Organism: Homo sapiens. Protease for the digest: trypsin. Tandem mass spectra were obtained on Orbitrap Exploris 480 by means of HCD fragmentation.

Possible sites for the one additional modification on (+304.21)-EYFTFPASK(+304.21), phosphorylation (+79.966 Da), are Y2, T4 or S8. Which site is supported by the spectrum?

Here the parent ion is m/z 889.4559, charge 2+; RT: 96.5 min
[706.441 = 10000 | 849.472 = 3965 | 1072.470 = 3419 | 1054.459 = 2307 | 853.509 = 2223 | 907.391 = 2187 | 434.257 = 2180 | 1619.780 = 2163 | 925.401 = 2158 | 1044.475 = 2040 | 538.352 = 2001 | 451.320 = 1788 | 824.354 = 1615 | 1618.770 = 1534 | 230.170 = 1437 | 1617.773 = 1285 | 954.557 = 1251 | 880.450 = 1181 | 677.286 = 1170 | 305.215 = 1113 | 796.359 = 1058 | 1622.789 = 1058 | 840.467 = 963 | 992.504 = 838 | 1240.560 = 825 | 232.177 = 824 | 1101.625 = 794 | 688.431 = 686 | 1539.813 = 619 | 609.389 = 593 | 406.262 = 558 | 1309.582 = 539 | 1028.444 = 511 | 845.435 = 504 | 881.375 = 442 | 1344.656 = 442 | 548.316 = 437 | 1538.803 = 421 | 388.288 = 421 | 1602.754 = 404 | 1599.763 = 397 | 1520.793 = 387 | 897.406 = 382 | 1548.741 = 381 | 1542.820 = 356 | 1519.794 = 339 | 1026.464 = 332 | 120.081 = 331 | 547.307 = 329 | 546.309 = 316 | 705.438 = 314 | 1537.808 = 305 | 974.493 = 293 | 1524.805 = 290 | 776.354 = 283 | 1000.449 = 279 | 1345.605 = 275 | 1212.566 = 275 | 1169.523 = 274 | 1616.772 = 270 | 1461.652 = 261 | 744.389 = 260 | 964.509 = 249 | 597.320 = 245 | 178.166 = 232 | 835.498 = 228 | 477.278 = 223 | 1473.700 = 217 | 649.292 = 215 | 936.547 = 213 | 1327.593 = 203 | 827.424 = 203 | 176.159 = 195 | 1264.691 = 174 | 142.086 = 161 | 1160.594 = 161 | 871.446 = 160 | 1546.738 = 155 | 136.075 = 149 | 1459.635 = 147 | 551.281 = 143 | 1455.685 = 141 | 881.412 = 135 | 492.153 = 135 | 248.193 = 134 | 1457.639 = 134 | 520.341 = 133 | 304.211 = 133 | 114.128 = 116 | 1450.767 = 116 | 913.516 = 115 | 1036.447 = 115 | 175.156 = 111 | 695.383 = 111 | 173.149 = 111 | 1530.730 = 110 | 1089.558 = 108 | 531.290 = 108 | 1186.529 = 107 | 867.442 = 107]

A modification at Y2 accounts for b2 at 677.286, b3 at 824.354 and y6 at 954.557, whereas one at T4 does not. Take y4 at 706.441, y5 at 853.509 and b5 at 1072.470: this evidence fits Y2 and not S8. The site is Y2, that is, (+304.21)-EY(+79.97)FTFPASK(+304.21).

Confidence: firm, 99%
Peaks accounted for: y1 at 451.32, y2 at 538.35, y3 at 609.39, y4 at 706.44, y5 at 853.51, y6 at 954.56, y7 at 1101.63, y8 at 1344.66, b1 at 434.26, b2 at 677.29, b3 at 824.35, b4 at 925.40, b5 at 1072.47, b6 at 1169.52, b7 at 1240.56, b8 at 1327.59, y2-H2O at 520.34, y4-H2O at 688.43, y5-H2O at 835.50, y6-H2O at 936.55, b4-H2O at 907.39, b5-H2O at 1054.46, b8-H2O at 1309.58, a1 at 406.26, a2 at 649.29, a3 at 796.36, a4 at 897.41, a5 at 1044.48, a7 at 1212.57, precursor-H3PO4^2 at 840.47, precursor-H2O^2 at 880.45, int(Y(+79.97)FT) at 492.15, imm(F) at 120.08, imm(Y) at 136.08, intact tag at 305.22